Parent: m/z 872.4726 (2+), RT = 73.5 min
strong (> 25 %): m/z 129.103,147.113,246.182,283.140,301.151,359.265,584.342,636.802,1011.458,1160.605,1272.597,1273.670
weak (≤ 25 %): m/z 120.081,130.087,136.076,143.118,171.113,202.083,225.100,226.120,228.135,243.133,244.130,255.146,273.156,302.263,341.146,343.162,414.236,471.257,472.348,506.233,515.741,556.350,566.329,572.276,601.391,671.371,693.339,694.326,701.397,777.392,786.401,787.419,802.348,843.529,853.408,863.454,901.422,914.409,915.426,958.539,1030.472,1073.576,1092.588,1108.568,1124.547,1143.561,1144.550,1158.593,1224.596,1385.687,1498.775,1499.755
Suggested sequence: GLGDKLSDDEIELLVK
Confidence in the match: 99%
Mods: none | Formula: C76H130N18O28 | Intensity explained: 65% | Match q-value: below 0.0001 | Protein: Calmodulin (Esi_0271_0046, D8LJU6) | Taxon: Ectocarpus siliculosus | Neutral mass: 1742.931 Da | Residues whose order the peaks leave open: G1-L2
Fragment ions: y1-H2O = 129.103, y1-NH3 = 130.087, a2 = 143.118, y1 = 147.113, b2 = 171.113, b3 = 228.135, int(EI) = 243.133, int(DK) = 244.130, y2 = 246.182, int(GDK) = 301.151, b4 = 343.162, y3 = 359.265, int(LGDK) = 414.236, b5 = 471.257, y4 = 472.348, b10++ = 515.741, b6-H2O = 566.329, b11++ = 572.276, b6 = 584.342, y5 = 601.391, b12++ = 636.802, b7 = 671.371, b13++ = 693.339, y12++ = 701.397, b8 = 786.401, y14++ = 787.419, y7 = 843.529, b9 = 901.422, y8 = 958.539, b10 = 1030.472, y9 = 1073.576, b11 = 1143.561, y10 = 1160.605, b12 = 1272.597, b13 = 1385.687, b14 = 1498.775

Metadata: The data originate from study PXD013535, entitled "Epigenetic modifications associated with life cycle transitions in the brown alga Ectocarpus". The sample material stems from Ectocarpus siliculosus. Conditions of this sample: strain: Ec32; material: histones from isolated nuclei; extract: acid-extracted histones, SDS-PAGE gel band, protease digest. The digest was prepared with trypsin. The mass spectrometer used was Q Exactive HF-X, with HCD as the fragmentation method.